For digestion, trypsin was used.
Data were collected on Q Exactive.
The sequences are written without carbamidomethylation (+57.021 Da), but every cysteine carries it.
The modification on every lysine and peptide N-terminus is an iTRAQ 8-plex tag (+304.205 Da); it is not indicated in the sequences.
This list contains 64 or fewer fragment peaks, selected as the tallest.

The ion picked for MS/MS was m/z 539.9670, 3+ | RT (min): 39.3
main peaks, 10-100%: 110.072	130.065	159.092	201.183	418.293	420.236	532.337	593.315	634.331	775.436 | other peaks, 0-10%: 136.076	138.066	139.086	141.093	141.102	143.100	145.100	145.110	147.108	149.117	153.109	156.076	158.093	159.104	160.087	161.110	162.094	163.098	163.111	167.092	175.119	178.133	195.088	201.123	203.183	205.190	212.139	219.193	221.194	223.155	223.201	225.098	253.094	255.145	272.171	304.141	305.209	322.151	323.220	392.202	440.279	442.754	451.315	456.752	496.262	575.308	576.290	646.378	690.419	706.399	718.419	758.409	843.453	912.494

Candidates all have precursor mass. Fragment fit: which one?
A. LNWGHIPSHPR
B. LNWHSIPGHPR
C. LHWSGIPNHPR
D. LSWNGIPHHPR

Choose A, LNWGHIPSHPR.

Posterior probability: 0.99
Fragment annotation:
  110.072 imm. H
  158.093 y1-17
  159.092 imm. W
  167.092 internal GH-28
  175.119 y1
  195.088 internal GH
  225.098 internal SH
  255.145 y2-17
  272.171 y2
  304.141 internal PSH-18
  305.209 whole tag
  322.151 internal PSH
  392.202 y3-17
  418.293 b1
  456.752 b5^2+
  496.262 y4
  532.337 b2
  575.308 y5-18
  576.290 y5-17
  593.315 y5
  690.419 a3
  706.399 y6
  718.419 b3
  758.409 b4-17
  775.436 b4
  843.453 y7
  912.494 b5